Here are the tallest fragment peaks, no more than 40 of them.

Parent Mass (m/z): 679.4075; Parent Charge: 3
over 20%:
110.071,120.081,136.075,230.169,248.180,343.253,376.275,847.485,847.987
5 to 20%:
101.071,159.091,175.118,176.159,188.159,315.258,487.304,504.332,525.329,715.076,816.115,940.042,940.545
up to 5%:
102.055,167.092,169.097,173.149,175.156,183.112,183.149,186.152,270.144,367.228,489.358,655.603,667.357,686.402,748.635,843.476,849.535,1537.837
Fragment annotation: none made
Best hit: none found
Neutral mass: 2035.201 Da

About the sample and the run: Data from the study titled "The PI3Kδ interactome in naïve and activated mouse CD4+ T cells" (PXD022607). Species: Mus musculus. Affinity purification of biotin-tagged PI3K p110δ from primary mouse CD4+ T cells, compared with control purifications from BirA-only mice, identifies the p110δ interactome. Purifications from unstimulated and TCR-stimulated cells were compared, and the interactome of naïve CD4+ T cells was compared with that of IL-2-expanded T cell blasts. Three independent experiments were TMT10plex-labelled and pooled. Conditions of this sample: material: CD4+ T cell blasts; extract: streptavidin affinity purification; mixed: p110δ-AviTag vs control pull-down, unstimulated vs TCR-stimulated. Proteolysis was carried out with trypsin. Mass spectrometer: Q Exactive Plus. Fragmentation method: HCD.